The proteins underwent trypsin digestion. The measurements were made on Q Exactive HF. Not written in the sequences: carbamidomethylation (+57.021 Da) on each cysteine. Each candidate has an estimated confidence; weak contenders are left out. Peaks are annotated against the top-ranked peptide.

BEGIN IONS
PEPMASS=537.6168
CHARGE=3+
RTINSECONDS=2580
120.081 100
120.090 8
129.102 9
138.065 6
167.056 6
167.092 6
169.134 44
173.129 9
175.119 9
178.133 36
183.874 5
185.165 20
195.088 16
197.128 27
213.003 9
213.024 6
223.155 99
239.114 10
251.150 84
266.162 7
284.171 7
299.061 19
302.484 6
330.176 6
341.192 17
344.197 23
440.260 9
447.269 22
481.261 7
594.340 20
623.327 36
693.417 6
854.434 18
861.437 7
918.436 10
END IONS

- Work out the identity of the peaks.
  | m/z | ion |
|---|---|
| 284.17 | y2 +HK |
| 341.19 | y3 +G |
| 440.26 | y4 +V |
| 918.44 | y8 |
| 251.15 | b2 +HI |
| 447.27 | b4 +PV |
| 594.34 | b5 +F |
| 693.42 | b6 +V |
| 129.10 | y1-H2O |
| 266.16 | y2-H2O |
| 854.43 | y8-CH4SO |
| 623.33 | y11-H2O^2 |
| 223.16 | a2 |
| 167.09 | internal-GH-CO |
| 169.13 | internal-PV-CO |
| 195.09 | internal-GH |
| 197.13 | internal-PV |
| 344.20 | internal-PVF |
| 120.08 | immonium F |

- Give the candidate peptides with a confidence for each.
    HIPVFVTETM[Oxidation]VGHK - very high